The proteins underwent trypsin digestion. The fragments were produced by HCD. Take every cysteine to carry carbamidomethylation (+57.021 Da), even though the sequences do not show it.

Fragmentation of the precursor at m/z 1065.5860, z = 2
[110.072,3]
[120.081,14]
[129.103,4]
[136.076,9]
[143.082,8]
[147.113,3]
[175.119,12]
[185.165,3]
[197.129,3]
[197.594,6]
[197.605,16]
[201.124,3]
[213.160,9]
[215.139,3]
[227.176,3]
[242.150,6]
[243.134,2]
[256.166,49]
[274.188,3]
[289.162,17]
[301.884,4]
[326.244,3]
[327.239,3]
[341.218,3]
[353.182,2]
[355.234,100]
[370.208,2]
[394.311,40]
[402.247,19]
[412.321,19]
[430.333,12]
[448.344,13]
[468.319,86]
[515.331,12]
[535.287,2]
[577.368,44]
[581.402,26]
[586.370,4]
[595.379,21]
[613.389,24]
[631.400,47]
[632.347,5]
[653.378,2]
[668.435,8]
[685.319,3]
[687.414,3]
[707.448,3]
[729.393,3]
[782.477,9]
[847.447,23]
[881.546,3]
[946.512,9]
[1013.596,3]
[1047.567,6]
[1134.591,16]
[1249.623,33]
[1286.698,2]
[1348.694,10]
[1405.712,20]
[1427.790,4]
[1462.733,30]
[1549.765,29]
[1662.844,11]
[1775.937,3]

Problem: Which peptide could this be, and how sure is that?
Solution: (+43.01)-VLVLLSGGVDSTVCTALLNR
Conf.: secure

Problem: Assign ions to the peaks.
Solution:
y1: 175.119
y2: 289.162
y3: 402.247
y4: 515.331
y5: 586.370
y6: 687.414
y7: 847.447
y8: 946.512
y9: 1047.567
y10: 1134.591
y11: 1249.623
y12: 1348.694
y13: 1405.712
y14: 1462.733
y15: 1549.765
y16: 1662.844
y17: 1775.937
b1: 143.082
b2: 256.166
b3: 355.234
b4: 468.319
b5: 581.402
b6: 668.435
b8: 782.477
b9: 881.546
b7-H2O: 707.448
a3: 327.239
LV-CO internal: 185.165
LS internal: 201.124
LV internal: 213.160
LL internal: 227.176
LVL internal: 326.244
LLN internal: 341.218

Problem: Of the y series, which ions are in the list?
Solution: y1, y2, y3, y4, y5, y6, y7, y8, y9, y10, y11, y12, y13, y14, y15, y16 and y17.

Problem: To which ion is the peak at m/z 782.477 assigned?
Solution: That's b8 at m/z 782.477, in other words the first 8 residues (VLVLLSGG), charge 1+.